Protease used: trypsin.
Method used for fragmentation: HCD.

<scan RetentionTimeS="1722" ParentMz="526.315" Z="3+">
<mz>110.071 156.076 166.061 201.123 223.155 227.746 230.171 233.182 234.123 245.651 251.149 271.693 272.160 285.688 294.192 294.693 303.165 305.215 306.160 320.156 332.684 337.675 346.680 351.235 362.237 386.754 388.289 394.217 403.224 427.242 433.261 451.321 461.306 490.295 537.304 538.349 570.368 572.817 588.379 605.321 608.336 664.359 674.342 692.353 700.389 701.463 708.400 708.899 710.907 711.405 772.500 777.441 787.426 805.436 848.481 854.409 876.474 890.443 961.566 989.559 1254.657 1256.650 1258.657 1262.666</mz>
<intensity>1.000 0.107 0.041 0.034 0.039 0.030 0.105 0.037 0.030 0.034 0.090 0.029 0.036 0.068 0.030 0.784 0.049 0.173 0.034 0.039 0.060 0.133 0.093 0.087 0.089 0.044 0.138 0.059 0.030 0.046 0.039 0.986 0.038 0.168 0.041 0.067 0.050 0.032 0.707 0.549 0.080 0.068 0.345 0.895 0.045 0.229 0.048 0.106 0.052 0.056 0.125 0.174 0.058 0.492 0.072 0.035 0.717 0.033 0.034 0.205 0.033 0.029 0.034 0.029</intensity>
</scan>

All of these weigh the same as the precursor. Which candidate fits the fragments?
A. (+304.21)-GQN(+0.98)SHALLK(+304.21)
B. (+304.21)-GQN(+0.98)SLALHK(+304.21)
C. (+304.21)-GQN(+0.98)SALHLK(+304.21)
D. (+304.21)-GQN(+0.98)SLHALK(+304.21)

(+304.21)-GQN(+0.98)SLALHK(+304.21), candidate B.

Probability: 0.99
Fragment ions: {"110.071": "immonium H", "201.123": "internal-SL", "223.155": "internal-LH-CO", "251.149": "internal-LH", "272.160": "internal-SLA", "294.693": "y2++", "305.215": "whole tag", "351.235": "y3++", "362.237": "b1", "386.754": "y4++", "451.321": "y1", "490.295": "b2", "570.368": "y2-H2O", "588.379": "y2", "605.321": "b3", "664.359": "a4", "674.342": "b4-H2O", "692.353": "b4", "701.463": "y3", "772.500": "y4", "777.441": "a5", "787.426": "b5-H2O", "805.436": "b5", "848.481": "a6", "876.474": "b6", "961.566": "a7", "989.559": "b7"}